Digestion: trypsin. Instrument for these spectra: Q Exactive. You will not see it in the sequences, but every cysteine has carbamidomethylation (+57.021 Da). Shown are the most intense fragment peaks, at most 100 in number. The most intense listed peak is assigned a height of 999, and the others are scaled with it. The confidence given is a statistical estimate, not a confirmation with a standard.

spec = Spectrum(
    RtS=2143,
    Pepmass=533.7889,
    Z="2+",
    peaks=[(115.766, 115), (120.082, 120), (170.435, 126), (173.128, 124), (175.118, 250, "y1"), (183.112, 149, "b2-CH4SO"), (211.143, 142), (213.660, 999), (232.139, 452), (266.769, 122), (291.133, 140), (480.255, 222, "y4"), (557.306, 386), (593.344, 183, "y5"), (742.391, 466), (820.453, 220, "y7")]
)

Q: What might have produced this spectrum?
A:
#1 VM(+15.99)NLIAAYR (confident)

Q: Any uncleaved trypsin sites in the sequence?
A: There are none.

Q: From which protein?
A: Multifunctional 2-oxoglutarate metabolism enzyme (kgd, P9WIS5), residues 372 to 380.

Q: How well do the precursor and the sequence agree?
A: The calculated m/z comes out at 533.7893, for an error of -0.8 ppm.